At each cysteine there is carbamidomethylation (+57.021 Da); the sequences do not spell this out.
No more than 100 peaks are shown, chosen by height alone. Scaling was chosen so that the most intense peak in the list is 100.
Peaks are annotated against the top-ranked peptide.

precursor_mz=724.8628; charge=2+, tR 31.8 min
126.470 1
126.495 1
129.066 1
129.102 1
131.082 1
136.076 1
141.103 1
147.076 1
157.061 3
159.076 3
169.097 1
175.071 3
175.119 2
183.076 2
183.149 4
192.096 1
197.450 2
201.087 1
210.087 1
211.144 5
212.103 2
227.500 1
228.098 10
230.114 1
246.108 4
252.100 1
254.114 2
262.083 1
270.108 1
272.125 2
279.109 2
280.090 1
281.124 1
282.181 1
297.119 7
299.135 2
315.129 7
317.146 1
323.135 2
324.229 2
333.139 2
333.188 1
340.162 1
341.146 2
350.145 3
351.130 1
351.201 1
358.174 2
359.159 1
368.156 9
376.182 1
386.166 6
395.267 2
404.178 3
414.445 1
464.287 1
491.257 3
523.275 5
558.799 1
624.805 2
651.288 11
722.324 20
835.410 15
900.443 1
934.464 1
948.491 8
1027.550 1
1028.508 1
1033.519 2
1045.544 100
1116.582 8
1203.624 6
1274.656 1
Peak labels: 175.119 (y1) | 333.188 (y3) | 491.257 (y5) | 651.288 (y6) | 722.324 (y7) | 835.410 (y8) | 948.491 (y9) | 1045.544 (y10) | 523.275 (y10^2) | 1116.582 (y11) | 558.799 (y11^2) | 1203.624 (y12) | 1274.656 (y13) | 175.071 (b2) | 246.108 (b3) | 333.139 (b4) | 404.178 (b5) | 157.061 (b2-H2O) | 228.098 (b3-H2O) | 315.129 (b4-H2O) | 386.166 (b5-H2O) | 147.076 (a2) | 376.182 (a5) | 131.082 (int. SA-CO) | 141.103 (int. AP-CO) | 159.076 (int. SA) | 169.097 (int. AP) | 183.149 (int. PL-CO) | 211.144 (int. PL) | 212.103 (int. ASA-H2O) | 230.114 (int. ASA) | 282.181 (int. APL) | 317.146 (int. SASA) | 324.229 (int. PLL) | 395.267 (int. APLL)
Likeliest peptide: SSASAPLLACGTSAR
P(correct): 99%
Alternatives: none close
Elemental formula: C58H101N19O22S
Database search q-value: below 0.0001
Taxon: Sordaria macrospora
Observed mass: 1447.711 Da
Order taken from the database: G11-T12, S13-A14

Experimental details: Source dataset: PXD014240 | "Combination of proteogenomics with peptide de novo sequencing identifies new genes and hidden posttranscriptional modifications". Sample source (organism): Sordaria macrospora. The sample: strain: R19027 (wild type); genotype: wild type; genome: PRJNA391581; material: mycelium; time: 7 days; medium: BMM liquid medium; method: trypsin digestion, pH 8. Digestion was done with trypsin.